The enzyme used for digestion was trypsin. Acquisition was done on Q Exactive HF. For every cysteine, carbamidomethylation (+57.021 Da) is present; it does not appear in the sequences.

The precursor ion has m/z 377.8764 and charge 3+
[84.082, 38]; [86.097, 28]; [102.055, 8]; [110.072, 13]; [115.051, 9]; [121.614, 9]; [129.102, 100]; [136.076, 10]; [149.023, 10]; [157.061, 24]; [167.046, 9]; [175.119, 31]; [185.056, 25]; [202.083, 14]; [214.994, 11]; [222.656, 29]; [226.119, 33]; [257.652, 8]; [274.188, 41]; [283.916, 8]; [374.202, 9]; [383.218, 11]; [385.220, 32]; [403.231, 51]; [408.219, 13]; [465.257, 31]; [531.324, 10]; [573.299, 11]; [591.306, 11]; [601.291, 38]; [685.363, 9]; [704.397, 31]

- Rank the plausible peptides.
  IRDSEKEVR
Conf.: 99%

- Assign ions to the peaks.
  y1 175.12
y2 274.19
y3 403.23
y4 531.32
y6++ 374.20
b3 385.22
b5 601.29
y4-NH3++ 257.65
a5 573.30
imm K-NH3 84.08
imm L/I 86.10
imm E 102.06

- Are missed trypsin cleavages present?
  No cut occurred after R2 and K6, so the count is 2.

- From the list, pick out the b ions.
  b3 and b5.

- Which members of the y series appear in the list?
  y1, y2, y3, y4 and y6.